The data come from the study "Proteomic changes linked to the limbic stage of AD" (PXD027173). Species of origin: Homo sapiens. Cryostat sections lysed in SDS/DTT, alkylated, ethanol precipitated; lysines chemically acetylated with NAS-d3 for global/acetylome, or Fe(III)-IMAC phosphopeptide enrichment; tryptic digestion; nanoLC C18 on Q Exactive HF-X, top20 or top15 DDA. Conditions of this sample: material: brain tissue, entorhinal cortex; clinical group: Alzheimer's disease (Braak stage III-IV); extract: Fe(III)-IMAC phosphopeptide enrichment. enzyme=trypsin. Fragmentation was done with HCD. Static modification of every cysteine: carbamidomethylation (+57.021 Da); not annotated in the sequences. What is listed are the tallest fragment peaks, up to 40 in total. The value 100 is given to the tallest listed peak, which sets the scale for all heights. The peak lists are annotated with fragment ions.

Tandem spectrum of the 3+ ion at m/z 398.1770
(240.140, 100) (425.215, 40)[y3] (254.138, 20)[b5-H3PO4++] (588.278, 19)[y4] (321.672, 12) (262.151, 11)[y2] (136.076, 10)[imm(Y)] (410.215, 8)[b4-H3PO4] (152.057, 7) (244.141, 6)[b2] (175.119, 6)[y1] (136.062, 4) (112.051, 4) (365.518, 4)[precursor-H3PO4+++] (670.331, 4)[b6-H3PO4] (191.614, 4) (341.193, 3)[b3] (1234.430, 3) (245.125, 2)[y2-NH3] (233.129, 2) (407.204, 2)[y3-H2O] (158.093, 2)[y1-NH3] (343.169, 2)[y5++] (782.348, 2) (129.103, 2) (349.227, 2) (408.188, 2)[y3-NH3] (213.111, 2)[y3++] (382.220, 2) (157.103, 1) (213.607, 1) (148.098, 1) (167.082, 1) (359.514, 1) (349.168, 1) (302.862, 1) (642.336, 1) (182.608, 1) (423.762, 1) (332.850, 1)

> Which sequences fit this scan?
RSPS[Phospho]PYYSR
Match probability: 0.98

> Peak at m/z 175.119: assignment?
The signal at m/z 175.119 corresponds to y1, namely the last residue (R), charge 1+.